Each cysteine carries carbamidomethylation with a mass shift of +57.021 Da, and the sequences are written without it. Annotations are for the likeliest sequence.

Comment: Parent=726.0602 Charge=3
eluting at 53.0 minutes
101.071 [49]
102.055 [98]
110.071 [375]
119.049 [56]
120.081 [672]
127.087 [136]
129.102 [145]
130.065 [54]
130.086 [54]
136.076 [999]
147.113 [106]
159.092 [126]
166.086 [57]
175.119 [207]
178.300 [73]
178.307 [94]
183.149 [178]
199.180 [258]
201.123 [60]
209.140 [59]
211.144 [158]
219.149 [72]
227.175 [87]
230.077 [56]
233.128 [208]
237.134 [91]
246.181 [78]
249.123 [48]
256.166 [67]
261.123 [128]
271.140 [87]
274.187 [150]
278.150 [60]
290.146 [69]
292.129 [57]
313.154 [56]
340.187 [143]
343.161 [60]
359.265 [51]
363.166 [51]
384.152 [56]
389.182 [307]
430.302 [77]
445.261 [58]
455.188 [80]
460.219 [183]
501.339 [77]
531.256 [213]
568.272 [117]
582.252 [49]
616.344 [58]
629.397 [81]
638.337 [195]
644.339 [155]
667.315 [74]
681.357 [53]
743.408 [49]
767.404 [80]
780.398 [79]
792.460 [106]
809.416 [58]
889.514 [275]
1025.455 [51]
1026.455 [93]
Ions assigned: y1 (147.11); y2 (246.18); y3 (359.27); y4 (430.30); y5 (501.34); y6 (629.40); y7 (792.46); y8 (889.51); y8^2+ (445.26); b2 (227.18); y1-H2O (129.10); y1-NH3 (130.09); b7-NH3 (681.36); b8-H2O (767.40); a2 (199.18); internal-GGD (230.08); internal-AAL (256.17); internal-QAA (271.14); internal-PLE (340.19); internal-IGGD (343.16); internal-YQA (363.17); internal-PYQ (389.18); internal-PYQA (460.22); internal-PYQAA (531.26); internal-PYQAAL (644.34); immonium Q (101.07); immonium E (102.06); immonium Y (136.08)
Suggested sequence: IIGGDK(+43.01)ASPLEYPYQAALVK
Conf.: tentative, 40%

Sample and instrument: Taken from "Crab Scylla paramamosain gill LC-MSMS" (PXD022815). The sample was sourced from Scylla paramamosain. For digestion, trypsin was used. Measured on Orbitrap Fusion Lumos (HCD).